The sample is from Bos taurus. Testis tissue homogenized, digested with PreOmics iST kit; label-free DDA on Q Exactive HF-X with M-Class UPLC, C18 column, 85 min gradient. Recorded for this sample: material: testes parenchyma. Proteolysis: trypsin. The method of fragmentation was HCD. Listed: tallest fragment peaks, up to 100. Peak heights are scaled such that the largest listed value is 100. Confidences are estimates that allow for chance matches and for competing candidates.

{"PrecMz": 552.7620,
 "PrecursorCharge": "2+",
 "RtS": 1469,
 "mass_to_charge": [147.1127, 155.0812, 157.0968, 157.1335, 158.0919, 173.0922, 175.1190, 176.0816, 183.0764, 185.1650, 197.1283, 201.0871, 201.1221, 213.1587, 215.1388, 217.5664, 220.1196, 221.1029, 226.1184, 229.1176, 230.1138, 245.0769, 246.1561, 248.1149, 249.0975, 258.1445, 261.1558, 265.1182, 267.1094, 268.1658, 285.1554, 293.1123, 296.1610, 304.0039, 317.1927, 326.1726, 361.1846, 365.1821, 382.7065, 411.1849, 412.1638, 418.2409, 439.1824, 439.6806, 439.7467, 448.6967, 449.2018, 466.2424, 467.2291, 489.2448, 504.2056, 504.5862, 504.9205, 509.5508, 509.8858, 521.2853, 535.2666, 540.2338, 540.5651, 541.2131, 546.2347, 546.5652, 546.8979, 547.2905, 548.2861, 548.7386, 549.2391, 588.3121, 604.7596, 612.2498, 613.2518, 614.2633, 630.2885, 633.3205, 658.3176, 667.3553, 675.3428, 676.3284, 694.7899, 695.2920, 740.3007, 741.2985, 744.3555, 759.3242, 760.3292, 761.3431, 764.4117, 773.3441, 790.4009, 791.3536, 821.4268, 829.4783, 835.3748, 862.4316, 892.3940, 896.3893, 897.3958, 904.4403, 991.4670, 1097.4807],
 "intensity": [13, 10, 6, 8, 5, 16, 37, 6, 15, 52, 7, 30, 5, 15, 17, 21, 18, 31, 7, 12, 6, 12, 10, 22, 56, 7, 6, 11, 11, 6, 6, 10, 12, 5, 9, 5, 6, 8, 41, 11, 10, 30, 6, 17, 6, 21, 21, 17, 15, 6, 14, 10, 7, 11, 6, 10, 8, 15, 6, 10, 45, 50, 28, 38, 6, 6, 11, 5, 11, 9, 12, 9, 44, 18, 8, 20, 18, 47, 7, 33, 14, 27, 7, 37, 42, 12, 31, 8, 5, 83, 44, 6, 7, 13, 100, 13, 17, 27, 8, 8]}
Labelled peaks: 791.3536 is y7+; 676.3284 is y6+; 175.1190 is y1+; 418.2409 is y4+; 201.0871 is b2+; 904.4403 is y8+; 173.0922 is a2+; 540.2338 is b5-H2O+; 183.0764 is b2-H2O+; 296.1610 is b3-H2O+; 411.1849 is b4-H2O+; 246.1561 is y2+; 317.1927 is y3+; 658.3176 is y6-H2O+; 773.3441 is y7-H2O+; 158.0919 is y1-NH3+
Likeliest peptide: EALDEETAAR
P(correct): 99%
PTMs: none; Calculated monoisotopic mass: 1103.5095 Da; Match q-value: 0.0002; From protein: Rab GTPase-binding effector protein 2 (RABEP2, A4FUG8); Taxon: Bos taurus; Measured neutral mass: 1103.509 Da; Residues the ladder does not order: E1-A2